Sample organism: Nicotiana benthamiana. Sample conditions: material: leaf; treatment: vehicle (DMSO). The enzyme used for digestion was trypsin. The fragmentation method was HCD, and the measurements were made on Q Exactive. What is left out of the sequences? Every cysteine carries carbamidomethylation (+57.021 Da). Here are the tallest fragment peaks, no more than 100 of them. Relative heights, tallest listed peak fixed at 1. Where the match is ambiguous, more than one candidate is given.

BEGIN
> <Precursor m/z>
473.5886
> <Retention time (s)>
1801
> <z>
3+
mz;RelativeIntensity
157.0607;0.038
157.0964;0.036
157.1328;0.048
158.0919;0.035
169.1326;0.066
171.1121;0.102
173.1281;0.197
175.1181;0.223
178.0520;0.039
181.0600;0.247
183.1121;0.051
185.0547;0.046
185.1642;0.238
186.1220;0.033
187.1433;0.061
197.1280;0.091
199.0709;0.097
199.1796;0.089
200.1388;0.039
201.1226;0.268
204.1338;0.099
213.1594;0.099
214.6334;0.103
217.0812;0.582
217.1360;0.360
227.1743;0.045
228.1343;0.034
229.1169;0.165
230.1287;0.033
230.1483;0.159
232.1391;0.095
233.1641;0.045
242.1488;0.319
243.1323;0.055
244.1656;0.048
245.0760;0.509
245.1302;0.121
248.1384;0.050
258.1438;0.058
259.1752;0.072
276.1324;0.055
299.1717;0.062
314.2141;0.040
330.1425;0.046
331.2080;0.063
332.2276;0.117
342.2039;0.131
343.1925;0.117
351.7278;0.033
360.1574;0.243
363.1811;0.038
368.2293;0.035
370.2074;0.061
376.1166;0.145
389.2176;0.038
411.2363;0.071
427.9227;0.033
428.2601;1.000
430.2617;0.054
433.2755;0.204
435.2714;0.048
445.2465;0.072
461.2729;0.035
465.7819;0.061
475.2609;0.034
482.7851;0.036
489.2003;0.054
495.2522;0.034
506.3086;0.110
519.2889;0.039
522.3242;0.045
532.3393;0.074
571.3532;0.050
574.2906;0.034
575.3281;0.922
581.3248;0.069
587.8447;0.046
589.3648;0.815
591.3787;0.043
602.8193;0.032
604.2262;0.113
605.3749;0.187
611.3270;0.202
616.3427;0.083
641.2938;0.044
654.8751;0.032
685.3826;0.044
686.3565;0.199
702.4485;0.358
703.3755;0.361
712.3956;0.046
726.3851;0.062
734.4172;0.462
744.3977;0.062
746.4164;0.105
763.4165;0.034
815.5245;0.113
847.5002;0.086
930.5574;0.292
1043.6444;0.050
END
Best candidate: DEMIDIIGVTKGK
Match confidence: 0.99
Mods: none
Backbone bonds with an ion: 10 of 12
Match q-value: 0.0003
Neutral mass: 1417.744 Da
Fragment assignments: y2-H2O = 186.1220; y2 = 204.1338; a2 = 217.0812; b2 = 245.0760; internal-GVT = 258.1438; y3 = 332.2276; internal-IDI = 342.2039; y7 2+ = 351.7278; internal-MID = 360.1574; b3 = 376.1166; y4 = 433.2755; y9 2+ = 465.7819; b4 = 489.2003; y10 2+ = 522.3242; y5 = 532.3393; y6-H2O = 571.3532; y11 2+ = 587.8447; y6 = 589.3648; b5 = 604.2262; y7 = 702.4485; y8 = 815.5245; y9 = 930.5574; y10 = 1043.6444